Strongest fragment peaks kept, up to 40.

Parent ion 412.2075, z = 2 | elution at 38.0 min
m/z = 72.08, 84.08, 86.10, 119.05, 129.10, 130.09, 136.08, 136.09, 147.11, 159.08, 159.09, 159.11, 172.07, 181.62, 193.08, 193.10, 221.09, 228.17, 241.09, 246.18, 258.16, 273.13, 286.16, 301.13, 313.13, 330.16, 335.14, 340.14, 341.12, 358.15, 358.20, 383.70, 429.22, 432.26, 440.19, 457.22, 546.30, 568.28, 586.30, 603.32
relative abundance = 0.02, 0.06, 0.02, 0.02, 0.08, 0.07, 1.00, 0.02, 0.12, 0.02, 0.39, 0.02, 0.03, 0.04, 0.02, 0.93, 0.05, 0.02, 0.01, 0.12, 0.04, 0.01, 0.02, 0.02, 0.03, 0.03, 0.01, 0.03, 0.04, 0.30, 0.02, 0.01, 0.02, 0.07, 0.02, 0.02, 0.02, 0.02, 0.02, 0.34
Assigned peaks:
y1 +K: 147.11
y2 +V: 246.18
y3 +W: 432.26
y4 +N: 546.30
y5 +G: 603.32
y6^2 +Y: 383.70
b2 +GY: 221.09
y1-H2O: 129.10
y1-NH3: 130.09
y2-H2O: 228.17
y5-NH3: 586.30
a2: 193.10
internal-GN: 172.07
internal-WV-CO: 258.16
internal-NW-CO: 273.13
internal-WV: 286.16
internal-NW: 301.13
internal-YGN: 335.14
internal-GNW: 358.15
internal-GNWV: 457.22
V immonium: 72.08
K-NH3 immonium: 84.08
Y immonium: 136.08
W immonium: 159.09
First choice: GYGNWVK - 99%
Molecular formula: C39H54N10O10 | Calculated mass: 822.4024 Da | Intensity explained: 91% | Bond coverage: 6 of 6 | Neutral mass: 822.400 Da | Cleavage: one end was not made by the enzyme

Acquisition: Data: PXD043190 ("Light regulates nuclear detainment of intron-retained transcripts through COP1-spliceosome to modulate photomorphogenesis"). Organism(s): Arabidopsis thaliana. Sample details: genotype: DCS2 overexpression (YFP tag); treatment: immunoprecipitation bait DCS2 (YFP tag). Digestion protease: trypsin. MS instrument: Orbitrap Fusion | fragmentation: HCD.